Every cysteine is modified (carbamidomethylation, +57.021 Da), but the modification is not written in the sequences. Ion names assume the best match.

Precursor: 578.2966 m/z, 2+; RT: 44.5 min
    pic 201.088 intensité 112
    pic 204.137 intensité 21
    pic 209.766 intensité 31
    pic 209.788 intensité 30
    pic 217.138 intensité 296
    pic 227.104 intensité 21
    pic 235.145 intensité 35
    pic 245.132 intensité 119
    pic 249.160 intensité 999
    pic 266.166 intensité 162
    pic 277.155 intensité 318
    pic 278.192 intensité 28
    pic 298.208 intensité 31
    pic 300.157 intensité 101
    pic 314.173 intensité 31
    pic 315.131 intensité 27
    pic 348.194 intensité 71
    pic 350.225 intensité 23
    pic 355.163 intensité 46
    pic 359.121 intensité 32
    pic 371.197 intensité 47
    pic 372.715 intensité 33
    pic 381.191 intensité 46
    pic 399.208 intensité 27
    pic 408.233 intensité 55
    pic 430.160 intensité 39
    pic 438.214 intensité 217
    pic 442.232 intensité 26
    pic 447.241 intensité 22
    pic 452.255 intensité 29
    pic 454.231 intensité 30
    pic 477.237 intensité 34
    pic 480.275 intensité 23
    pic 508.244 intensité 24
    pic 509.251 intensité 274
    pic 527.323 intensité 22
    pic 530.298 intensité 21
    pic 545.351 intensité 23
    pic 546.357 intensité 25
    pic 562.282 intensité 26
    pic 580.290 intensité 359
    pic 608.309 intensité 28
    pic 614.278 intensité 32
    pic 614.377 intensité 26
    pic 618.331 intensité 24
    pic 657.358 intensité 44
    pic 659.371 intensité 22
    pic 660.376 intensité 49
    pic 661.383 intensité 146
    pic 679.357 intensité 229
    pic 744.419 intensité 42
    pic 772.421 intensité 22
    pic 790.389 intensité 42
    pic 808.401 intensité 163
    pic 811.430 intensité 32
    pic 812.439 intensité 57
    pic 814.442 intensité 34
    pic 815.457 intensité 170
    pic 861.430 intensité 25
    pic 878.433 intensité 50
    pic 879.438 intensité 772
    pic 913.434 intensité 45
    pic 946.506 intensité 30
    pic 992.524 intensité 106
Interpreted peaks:
- y2, 266.166
- y3, 381.191
- y4, 438.214
- y5, 509.251
- y6, 580.290
- y7, 679.357
- y8, 808.401
- y9, 879.438
- y10, 992.524
- b2, 277.155
- b3, 348.194
- b4, 477.237
- y6-18, 562.282
- y8-18, 790.389
- y9-18, 861.430
- a2, 249.160
- internal AE, 201.088
- internal AEV, 300.157
- internal LAE, 314.173
- internal AAGD, 315.131
- internal AGDD, 359.121
- internal AEVA, 371.197
Hits:
  YLAEVAAGDDK[Label:2H(4)] (almost certain)
Modified residues: a SILAC label on K11
Chemical formula: C50H74[2H]4N12O19
Error: +2.5 ppm
Bond coverage: 9 of 10
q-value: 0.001
Neutral mass: 1154.579 Da

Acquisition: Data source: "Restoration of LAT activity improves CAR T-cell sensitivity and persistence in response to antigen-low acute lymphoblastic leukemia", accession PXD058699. Sampled organism(s): Homo sapiens. Sample details: strain: Jurkat (CD22BBz CAR clone) co-incubated with NALM6; material: cells; time: 15 min co-incubation; extract: phosphopeptides (TiO2 and Fe-NTA enrichment); fraction: high pH fraction 11. Digested with trypsin. For these measurements the instrument was Q Exactive HF-X and fragmentation was done by HCD.